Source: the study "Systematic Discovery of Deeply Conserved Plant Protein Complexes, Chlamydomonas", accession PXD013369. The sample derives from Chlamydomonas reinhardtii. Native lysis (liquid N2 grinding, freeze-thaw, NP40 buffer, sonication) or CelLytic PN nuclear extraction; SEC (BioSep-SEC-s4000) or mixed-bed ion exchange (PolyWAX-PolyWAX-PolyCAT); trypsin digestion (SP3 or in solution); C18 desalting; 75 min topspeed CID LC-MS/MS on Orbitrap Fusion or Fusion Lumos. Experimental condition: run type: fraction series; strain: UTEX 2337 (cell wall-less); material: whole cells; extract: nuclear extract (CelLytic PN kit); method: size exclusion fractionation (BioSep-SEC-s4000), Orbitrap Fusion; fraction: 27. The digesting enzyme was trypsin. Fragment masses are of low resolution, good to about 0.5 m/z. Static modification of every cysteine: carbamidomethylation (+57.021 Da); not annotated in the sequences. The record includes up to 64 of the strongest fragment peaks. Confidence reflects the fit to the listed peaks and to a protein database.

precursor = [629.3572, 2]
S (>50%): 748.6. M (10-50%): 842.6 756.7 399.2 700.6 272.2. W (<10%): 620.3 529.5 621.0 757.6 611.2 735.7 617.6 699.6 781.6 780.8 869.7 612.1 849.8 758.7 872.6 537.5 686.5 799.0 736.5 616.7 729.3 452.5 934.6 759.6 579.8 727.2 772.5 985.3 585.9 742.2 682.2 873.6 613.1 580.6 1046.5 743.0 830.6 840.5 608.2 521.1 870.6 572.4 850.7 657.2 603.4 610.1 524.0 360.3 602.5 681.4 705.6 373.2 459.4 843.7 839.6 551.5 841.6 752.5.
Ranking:
1. SLNAWNLVGRK (fairly confident, 90%)
PTMs: none | Formula: C56H92N18O15 | Theoretical neutral mass: 1256.6990 Da | Precursor error: +0.7 ppm | From protein: Eukaryotic translation initiation factor 3 subunit C (CHLRE_04g217550v5, A0A2K3DTD5) | Order not shown by the fragments: S1-L2, N3-A4, W5-L7, G9-K11
Fragment matches:
y3: 360.3
y4: 459.4
y9^2: 529.5
precursor-H2O^2: 620.3
y7: 872.6
y7 isotope: 873.6